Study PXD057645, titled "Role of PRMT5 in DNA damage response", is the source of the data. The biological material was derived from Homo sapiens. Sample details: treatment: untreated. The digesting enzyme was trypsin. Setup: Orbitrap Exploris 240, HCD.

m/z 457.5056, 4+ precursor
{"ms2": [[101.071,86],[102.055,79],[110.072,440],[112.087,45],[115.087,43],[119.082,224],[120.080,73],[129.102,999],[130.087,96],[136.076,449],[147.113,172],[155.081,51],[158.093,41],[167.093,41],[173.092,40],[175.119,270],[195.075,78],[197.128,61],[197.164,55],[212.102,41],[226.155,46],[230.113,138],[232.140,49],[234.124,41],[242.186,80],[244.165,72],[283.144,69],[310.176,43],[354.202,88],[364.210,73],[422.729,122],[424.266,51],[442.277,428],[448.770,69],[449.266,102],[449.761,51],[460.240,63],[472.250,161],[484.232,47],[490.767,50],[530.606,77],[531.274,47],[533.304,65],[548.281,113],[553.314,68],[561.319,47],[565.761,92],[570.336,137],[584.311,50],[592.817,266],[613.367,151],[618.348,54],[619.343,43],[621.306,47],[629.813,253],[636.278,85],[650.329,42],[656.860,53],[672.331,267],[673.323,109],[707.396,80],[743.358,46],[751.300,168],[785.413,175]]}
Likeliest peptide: TQATLKPKDHHQPLGR
Confidence in the match: 0.99
Mods: none; Elemental formula: C79H131N27O23; Precursor mass error: +1.2 ppm; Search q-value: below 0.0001; Protein: 28S rRNA (cytosine(4447)-C(5))-methyltransferase (NOP2, P46087); Residues: 736-751; Measured neutral mass: 1825.993 Da; Stretches of unproven order: T1-Q2, A3-L5, P7-D9, P13-L14
What each peak is: 101.071 -> immonium Q; 110.072 -> immonium H; 112.087 -> immonium R-17; 158.093 -> y1-17; 175.119 -> y1; 212.102 -> b2-18; 230.113 -> b2; 232.140 -> y2; 283.144 -> b3-18; 354.202 -> y6^2+; 422.729 -> y7^2+; 424.266 -> y4-18; 442.277 -> y4; 533.304 -> y14^3+; 553.314 -> y5-17; 570.336 -> y5; 584.311 -> y10-17^2+; 592.817 -> y10^2+; 656.860 -> y11^2+; 707.396 -> y6; 743.358 -> PKDHHQ internal